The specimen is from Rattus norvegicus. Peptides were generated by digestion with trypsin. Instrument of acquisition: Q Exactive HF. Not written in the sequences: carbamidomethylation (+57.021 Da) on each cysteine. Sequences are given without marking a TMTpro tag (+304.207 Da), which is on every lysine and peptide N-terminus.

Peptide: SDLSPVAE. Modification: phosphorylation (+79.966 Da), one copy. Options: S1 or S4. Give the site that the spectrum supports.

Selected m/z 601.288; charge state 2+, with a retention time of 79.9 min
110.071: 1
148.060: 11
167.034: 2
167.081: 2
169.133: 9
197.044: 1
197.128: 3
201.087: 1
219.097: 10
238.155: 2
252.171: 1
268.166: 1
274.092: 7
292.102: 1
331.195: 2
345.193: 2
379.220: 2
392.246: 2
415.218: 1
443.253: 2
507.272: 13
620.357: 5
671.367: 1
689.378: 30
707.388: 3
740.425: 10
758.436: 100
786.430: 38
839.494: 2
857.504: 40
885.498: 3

The peptide is SDLS(+79.97)PVAE, with the modification on S4. Evidence: b1 at 392.246, b2 at 507.272 and b3 at 620.357. Fits S4. Does not fit S1.

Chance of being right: 0.99
Annotated peaks: 148.060 [y1] | 201.087 [y2-18] | 219.097 [y2] | 268.166 [internal-PVA] | 392.246 [b1] | 415.218 [y4] | 507.272 [b2] | 620.357 [b3] | 689.378 [b4-98] | 786.430 [b5-98] | 885.498 [b6-98]